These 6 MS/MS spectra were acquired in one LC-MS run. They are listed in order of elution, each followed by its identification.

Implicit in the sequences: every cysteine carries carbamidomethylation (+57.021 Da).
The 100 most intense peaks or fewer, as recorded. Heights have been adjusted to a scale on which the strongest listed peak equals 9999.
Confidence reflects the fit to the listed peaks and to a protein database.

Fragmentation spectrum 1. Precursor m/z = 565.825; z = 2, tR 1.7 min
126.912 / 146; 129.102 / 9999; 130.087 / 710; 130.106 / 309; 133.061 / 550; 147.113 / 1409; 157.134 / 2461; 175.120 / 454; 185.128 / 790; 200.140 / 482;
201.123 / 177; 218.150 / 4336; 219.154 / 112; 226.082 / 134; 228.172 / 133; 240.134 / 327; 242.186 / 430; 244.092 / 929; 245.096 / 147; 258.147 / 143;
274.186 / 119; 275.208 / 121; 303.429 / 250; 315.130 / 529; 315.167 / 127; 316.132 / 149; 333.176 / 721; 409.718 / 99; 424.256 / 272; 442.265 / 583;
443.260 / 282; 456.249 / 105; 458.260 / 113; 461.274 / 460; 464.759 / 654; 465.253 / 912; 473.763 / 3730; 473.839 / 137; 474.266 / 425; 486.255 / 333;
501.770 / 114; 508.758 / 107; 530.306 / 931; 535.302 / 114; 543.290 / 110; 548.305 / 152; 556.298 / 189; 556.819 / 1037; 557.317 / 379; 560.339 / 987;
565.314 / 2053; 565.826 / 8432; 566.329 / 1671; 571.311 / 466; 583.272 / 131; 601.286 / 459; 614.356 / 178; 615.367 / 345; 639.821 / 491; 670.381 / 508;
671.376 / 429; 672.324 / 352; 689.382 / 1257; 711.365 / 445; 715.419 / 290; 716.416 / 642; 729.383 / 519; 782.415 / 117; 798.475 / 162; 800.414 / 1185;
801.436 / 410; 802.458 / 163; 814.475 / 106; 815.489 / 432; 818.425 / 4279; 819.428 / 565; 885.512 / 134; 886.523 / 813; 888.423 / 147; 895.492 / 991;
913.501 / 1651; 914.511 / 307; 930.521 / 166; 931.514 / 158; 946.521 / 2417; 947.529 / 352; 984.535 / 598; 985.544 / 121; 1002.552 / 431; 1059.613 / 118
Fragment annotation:
- y1 +K, 147.11
- y2 +A, 218.15
- y3 +D, 333.18
- y4 +K, 461.27
- y5 +V, 560.34
- y6 +E, 689.38
- y7 +E, 818.43
- y7(2+), 409.72
- y8 +K, 946.52
- y8(2+), 473.76
- y9 +L, 1059.61
- y9(2+), 530.31
- b2 +AL, 185.13
- b4 +KE, 442.27
- b5 +E, 571.31
- b6 +V, 670.38
- b7 +K, 798.48
- b8 +D, 913.50
- b9 +A, 984.54
- y1-18, 129.10
- y1-17, 130.09
- y2-18, 200.14
- y2-17, 201.12
- y3-18, 315.17
- y4-18, 443.26
- y6-18, 671.38
- y7-18, 800.41
- y8-18(2+), 464.76
- y8-17(2+), 465.25
- b4-18, 424.26
- b8-18, 895.49
- a2, 157.13
- precursor-18(2+), 556.82
- precursor(2+), 565.83
- internal-VK, 228.17
- internal-KE-18, 240.13
- internal-LK, 242.19
- internal-KE, 258.15
- internal-KEEV, 486.26
- y1-18 13C, 130.11
- y2 13C, 219.15
- y8(2+) 13C, 474.27
- precursor-18(2+) 13C, 557.32
- precursor(2+) 13C, 566.33
- y7 13C, 819.43
- b8 13C, 914.51
- y8 13C, 947.53
- b9 13C, 985.54
Likeliest peptide: ALKEEVKDAK [99%]
Theoretical neutral mass: 1129.6343 Da | Source protein: Latrophilin-1 (LPHN1, A0A2B4SGB7) | Protein's organism: Stylophora pistillata | Observed mass: 1129.635 Da

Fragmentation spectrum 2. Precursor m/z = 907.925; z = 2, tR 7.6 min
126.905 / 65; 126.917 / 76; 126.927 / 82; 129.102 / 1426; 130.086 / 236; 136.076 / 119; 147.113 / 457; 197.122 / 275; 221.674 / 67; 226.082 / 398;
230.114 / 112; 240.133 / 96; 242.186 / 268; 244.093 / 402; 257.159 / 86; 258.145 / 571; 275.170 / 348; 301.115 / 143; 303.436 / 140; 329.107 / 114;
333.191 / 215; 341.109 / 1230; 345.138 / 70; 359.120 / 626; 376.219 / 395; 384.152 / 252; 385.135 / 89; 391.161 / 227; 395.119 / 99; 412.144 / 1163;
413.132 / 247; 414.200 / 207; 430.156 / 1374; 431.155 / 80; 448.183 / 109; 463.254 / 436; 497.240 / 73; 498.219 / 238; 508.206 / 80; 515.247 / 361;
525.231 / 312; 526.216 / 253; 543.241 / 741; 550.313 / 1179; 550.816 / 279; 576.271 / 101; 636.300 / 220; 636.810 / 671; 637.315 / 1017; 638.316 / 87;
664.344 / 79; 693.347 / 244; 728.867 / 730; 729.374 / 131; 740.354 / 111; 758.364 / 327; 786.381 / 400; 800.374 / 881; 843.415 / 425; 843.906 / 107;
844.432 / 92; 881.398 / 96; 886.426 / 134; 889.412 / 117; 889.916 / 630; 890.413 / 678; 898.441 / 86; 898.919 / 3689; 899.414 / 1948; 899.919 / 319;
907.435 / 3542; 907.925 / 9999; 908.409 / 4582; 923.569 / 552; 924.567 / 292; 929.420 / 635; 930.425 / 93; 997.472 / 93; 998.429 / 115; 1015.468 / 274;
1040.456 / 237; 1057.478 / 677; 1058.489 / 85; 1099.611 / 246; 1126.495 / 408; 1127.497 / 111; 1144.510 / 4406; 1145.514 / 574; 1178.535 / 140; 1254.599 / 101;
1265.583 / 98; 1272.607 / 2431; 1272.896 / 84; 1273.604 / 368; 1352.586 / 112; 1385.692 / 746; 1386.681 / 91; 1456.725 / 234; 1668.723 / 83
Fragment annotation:
- y1 +K, 147.11
- y2 +Q, 275.17
- y3 +T, 376.22
- y4 +S, 463.25
- y6 +SS, 637.32
- y7 +Y, 800.37
- y8 +E, 929.42
- y9 +Q, 1057.48
- y10 +S, 1144.51
- y11 +K, 1272.61
- y11(2+), 636.81
- y12 +L, 1385.69
- y12(2+), 693.35
- y13 +A, 1456.73
- y13(2+), 728.87
- y14(2+) +D, 786.38
- b2 +EN, 244.09
- b3 +D, 359.12
- b4 +A, 430.16
- b5 +L, 543.24
- b7 +KS, 758.36
- b8 +Q, 886.43
- b9 +E, 1015.47
- b10 +Y, 1178.54
- b12 +SS, 1352.59
- b15 +STQ, 1668.72
- y1-18, 129.10
- y1-17, 130.09
- y2-18, 257.16
- y2-17, 258.15
- y9-17, 1040.46
- y10-18, 1126.50
- y11-18, 1254.60
- b2-18, 226.08
- b3-18, 341.11
- b4-18, 412.14
- b4-17, 413.13
- b5-18, 525.23
- b5-17, 526.22
- b7-18, 740.35
- a5, 515.25
- precursor-18(2+), 898.92
- precursor(2+), 907.93
- internal-TQ, 230.11
- internal-LK, 242.19
- internal-NDA, 301.12
- internal-SQE, 345.14
- internal-NDAL, 414.20
- internal-SQEY, 508.21
- Imm-Y, 136.08
- y6 13C, 638.32
- y13(2+) 13C, 729.37
- precursor-18(2+) 13C, 899.41
- precursor-18(2+) 13C2, 899.92
- y8 13C, 930.43
- y9 13C, 1058.49
- y10-18 13C, 1127.50
- y10 13C, 1145.51
- y11 13C, 1273.60
Likeliest peptide: ENDALKSQEYSSSTQK [99%]
Theoretical neutral mass: 1813.8330 Da | Source protein: Uncharacterized protein (AWC38_SpisGene1473, A0A2B4SXP7) | Protein's organism: Stylophora pistillata | Observed mass: 1813.835 Da

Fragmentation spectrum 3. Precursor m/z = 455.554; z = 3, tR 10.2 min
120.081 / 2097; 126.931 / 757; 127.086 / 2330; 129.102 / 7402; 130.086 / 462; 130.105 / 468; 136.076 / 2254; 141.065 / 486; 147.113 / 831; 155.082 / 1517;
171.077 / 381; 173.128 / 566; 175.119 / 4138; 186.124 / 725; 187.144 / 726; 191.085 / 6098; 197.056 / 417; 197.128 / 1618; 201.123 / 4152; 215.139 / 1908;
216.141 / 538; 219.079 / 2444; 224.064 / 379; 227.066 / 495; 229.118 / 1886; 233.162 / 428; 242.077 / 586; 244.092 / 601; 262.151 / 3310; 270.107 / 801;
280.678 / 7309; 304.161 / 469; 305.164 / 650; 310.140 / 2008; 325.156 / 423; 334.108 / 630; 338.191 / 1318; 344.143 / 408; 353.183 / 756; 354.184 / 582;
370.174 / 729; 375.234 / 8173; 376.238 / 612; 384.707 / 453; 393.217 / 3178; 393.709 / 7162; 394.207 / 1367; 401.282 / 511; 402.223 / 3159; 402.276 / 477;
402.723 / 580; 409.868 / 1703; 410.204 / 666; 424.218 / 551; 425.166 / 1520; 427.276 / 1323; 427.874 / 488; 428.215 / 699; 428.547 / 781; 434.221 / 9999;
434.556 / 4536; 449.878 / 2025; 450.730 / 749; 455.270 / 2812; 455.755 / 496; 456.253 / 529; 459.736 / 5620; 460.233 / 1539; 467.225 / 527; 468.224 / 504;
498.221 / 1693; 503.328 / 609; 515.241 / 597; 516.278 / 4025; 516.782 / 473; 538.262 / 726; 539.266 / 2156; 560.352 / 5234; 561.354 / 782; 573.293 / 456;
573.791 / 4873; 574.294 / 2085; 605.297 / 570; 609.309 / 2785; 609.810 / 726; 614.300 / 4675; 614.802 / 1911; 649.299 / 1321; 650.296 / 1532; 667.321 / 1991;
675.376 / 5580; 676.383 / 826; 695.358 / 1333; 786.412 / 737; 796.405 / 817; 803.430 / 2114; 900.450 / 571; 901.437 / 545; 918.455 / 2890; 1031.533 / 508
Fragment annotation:
- y1 +R, 175.12
- y2 +S, 262.15
- y3 +L, 375.23
- y4 +K, 503.33
- y5 +G, 560.35
- y5(2+), 280.68
- y6 +D, 675.38
- y6(2+), 338.19
- y7 +Q, 803.43
- y7(2+), 402.22
- y8 +D, 918.46
- y8(2+), 459.74
- y9 +L, 1031.53
- y9(2+), 516.28
- y10(2+) +D, 573.79
- y11(2+) +A, 609.31
- b2 +M(+15.99)A, 219.08
- b3 +D, 334.11
- y7-17, 786.41
- y7-18(2+), 393.22
- y7-17(2+), 393.71
- y8-18, 900.45
- y8-17, 901.44
- y8-18(2+), 450.73
- b2-64, 155.08
- b3-64, 270.11
- b5-64, 498.22
- a2, 191.09
- precursor-64(3+), 434.22
- precursor-17(3+), 449.88
- internal-LS-28, 173.13
- internal-GK, 186.12
- internal-LS, 201.12
- internal-DL, 229.12
- internal-DQ, 244.09
- internal-DLD, 344.14
- y3 13C, 376.24
- y7-17(2+) 13C, 394.21
- y7(2+) 13C, 402.72
- precursor-64(3+) 13C, 434.56
- y8(2+) 13C, 460.23
- y9(2+) 13C, 516.78
- y5 13C, 561.35
- y10(2+) 13C, 574.29
- y11(2+) 13C, 609.81
- y6 13C, 676.38
Likeliest peptide: M(+15.99)ADLDQDGKLSR [99%]
Theoretical neutral mass: 1363.6402 Da | Source protein: Reticulocalbin-3 (Calu, A0A2B4SRQ0) | Protein's organism: Stylophora pistillata | Observed mass: 1363.640 Da

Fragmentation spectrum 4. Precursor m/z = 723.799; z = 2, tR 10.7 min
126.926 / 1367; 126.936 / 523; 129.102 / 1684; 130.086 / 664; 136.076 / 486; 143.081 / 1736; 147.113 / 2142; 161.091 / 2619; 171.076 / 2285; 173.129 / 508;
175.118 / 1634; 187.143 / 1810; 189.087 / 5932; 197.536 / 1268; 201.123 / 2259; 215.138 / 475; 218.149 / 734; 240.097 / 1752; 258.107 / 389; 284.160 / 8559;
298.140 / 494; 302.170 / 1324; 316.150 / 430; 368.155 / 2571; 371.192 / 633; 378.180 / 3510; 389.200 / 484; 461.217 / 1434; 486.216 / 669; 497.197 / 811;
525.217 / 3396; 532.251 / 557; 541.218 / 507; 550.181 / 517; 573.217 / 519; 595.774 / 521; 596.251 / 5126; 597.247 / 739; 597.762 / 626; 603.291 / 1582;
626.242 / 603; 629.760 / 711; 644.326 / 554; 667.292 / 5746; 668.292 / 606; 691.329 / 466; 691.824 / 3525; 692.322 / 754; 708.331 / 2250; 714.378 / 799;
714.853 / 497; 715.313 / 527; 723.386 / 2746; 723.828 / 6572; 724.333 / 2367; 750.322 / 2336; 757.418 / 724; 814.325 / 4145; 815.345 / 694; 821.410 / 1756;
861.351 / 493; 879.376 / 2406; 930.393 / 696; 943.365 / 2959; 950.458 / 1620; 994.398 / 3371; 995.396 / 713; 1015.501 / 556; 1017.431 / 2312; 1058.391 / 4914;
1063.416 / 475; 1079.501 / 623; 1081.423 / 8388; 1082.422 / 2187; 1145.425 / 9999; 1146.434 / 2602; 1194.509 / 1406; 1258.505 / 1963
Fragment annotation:
- y1 +K, 147.11
- y2 +A, 218.15
- y3 +C, 378.18
- y4 +M(+15.99), 525.22
- y5 +A, 596.25
- y6 +A, 667.29
- y7 +M(+15.99), 814.33
- y8 +E, 943.37
- y9 +D, 1058.39
- y10 +S, 1145.43
- y10(2+), 573.22
- y11 +L, 1258.51
- y11(2+), 629.76
- b2 +ST, 189.09
- b3 +L, 302.17
- b4 +S, 389.20
- y1-18, 129.10
- y1-17, 130.09
- y2-17, 201.12
- y4-64, 461.22
- y5-64, 532.25
- y6-64, 603.29
- y7-64, 750.32
- y9-64, 994.40
- y10-64, 1081.42
- y10-64(2+), 541.22
- y11-64, 1194.51
- y11-64(2+), 597.76
- b2-18, 171.08
- b3-18, 284.16
- b4-18, 371.19
- b5-18, 486.22
- a2, 161.09
- internal-AA, 143.08
- internal-TL-28, 187.14
- internal-TL, 215.14
- internal-LSD-18, 298.14
- internal-LSD, 316.15
- y6 13C, 668.29
- y9-64 13C, 995.40
- y10-64 13C, 1082.42
- y10 13C, 1146.43
Likeliest peptide: STLSDEM(+15.99)AAM(+15.99)CAK [99%]
Theoretical neutral mass: 1445.5837 Da | Source protein: BRICHOS domain-containing protein (AWC38_SpisGene792, A0A2B4SYR0) | Protein's organism: Stylophora pistillata | Observed mass: 1445.583 Da

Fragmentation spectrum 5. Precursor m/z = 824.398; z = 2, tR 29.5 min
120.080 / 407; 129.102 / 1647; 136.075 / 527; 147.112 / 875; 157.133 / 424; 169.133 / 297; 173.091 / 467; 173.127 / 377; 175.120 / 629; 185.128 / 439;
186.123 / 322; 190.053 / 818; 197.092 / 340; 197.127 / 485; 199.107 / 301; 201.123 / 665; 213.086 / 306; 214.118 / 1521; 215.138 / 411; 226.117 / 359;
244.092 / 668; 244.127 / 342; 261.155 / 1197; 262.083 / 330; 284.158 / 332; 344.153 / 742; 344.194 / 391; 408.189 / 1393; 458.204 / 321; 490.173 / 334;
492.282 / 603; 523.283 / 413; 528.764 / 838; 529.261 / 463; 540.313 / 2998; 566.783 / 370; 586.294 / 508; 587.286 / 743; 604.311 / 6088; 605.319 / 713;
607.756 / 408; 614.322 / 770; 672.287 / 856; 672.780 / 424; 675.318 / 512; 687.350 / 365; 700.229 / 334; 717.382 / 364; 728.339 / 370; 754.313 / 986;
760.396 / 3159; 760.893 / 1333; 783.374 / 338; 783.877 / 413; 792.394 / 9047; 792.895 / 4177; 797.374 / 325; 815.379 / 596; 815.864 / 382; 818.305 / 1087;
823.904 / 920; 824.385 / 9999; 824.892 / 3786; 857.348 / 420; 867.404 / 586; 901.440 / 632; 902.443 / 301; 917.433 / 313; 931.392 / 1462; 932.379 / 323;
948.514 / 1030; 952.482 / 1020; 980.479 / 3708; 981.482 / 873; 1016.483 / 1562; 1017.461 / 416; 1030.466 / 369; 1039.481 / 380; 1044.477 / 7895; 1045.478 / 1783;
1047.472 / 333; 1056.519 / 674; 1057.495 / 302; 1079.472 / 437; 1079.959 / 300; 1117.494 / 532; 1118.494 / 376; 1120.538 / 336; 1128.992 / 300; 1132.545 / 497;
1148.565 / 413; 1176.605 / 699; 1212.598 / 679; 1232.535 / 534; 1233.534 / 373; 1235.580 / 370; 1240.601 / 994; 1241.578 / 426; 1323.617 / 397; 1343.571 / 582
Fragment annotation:
- y1 +K, 147.11
- y2 +N, 261.16
- y3 +M(+15.99), 408.19
- y5 +PV, 604.31
- b7, 818.31
- b8 +L, 931.39
- b9 +I, 1044.48
- b11 +PV, 1240.60
- y1-18, 129.10
- y2-17, 244.13
- y3-64, 344.19
- y5-64, 540.31
- y5-17, 587.29
- b7-64, 754.31
- b9-64, 980.48
- b11-64, 1176.61
- a9, 1016.48
- a11, 1212.60
- precursor-64(2+), 792.39
- precursor-18(2+), 815.38
- internal-PVM(+15.99)N, 458.20
- y5 13C, 605.32
- precursor-64(2+) 13C, 792.90
- b9-64 13C, 981.48
- b9 13C, 1045.48
Likeliest peptide: (+42.01)-GNRGM(+15.99)EDLIPVM(+15.99)NK [90%]
Theoretical neutral mass: 1646.7756 Da | Source protein: Dynamin (DNM1, A0A2B4S477) | Protein's organism: Stylophora pistillata | Observed mass: 1646.781 Da

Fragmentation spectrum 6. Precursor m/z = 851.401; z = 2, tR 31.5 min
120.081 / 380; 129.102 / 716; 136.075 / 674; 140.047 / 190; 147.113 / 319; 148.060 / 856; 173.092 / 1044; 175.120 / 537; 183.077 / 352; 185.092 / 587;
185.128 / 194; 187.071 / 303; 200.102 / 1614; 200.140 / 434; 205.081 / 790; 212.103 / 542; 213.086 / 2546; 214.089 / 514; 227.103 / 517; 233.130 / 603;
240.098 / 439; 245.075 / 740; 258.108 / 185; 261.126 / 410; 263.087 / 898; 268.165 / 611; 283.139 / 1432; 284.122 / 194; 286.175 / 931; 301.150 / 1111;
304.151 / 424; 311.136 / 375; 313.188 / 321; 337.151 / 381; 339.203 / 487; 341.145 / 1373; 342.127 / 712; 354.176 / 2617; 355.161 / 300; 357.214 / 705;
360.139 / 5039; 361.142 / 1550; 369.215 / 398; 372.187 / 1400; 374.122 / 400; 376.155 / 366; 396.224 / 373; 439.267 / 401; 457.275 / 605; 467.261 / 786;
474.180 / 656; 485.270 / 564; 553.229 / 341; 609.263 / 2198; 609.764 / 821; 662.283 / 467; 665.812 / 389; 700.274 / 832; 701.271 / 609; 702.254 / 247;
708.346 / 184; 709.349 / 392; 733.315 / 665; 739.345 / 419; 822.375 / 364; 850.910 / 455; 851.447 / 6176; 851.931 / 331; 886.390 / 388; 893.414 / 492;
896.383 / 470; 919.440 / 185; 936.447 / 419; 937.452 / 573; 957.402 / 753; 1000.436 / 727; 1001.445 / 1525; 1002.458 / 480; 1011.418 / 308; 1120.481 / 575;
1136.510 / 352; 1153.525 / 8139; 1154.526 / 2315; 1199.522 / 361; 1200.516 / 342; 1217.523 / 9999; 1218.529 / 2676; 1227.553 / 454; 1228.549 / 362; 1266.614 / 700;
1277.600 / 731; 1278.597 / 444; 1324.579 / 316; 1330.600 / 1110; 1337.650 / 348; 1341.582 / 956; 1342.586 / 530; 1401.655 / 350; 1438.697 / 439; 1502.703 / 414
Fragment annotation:
- y1 +R, 175.12
- y6, 739.35
- y7 +M(+15.99), 886.39
- y8 +A, 957.40
- y9 +Y, 1120.48
- y10 +P, 1217.52
- y10(2+), 609.26
- y11 +L, 1330.60
- y11(2+), 665.81
- y12 +A, 1401.66
- y13 +T, 1502.70
- b2 +AQ, 200.10
- b3 +T, 301.15
- b4 +A, 372.19
- b5 +L, 485.27
- y7-64, 822.38
- y8-64, 893.41
- y10-64, 1153.53
- y10-18, 1199.52
- y11-64, 1266.61
- y12-64, 1337.65
- y13-64, 1438.70
- b2-17, 183.08
- b3-18, 283.14
- b3-17, 284.12
- b4-18, 354.18
- b4-17, 355.16
- b5-18, 467.26
- a5, 457.28
- internal-TAL-18, 268.17
- internal-TAL, 286.18
- Imm-F, 120.08
- Imm-Y, 136.08
- y10(2+) 13C, 609.76
- y10-64 13C, 1154.53
- y10-18 13C, 1200.52
- y10 13C, 1218.53
Likeliest peptide: AQTALPYAM(+15.99)NSEFSR [99%]
Theoretical neutral mass: 1700.7828 Da | Source protein: Vesicle-associated membrane protein 7 (VAMP7, A0A2B4SX42) | Protein's organism: Stylophora pistillata | Observed mass: 1700.787 Da

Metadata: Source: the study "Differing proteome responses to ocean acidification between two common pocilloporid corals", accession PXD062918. The origin of the sample is Stylophora pistillata. The study asks how two pocilloporid corals, Stylophora pistillata and Pocillopora damicornis, adjust their proteomes to ocean acidification. Colonies were kept for about two months in seawater at control (~480 ppm), moderate (~940 ppm) or high (~2800 ppm) pCO2, and whole-body tissue was analysed by label-free quantitative proteomics with three or more replicates per species and treatment. Sample conditions: material: whole body tissue; treatment: seawater pCO2 ~940 ppm; time: 62 days; medium: seawater at 28 C; method: Q Exactive HF, label-free. enzyme=trypsin. Fragmentation technique: HCD.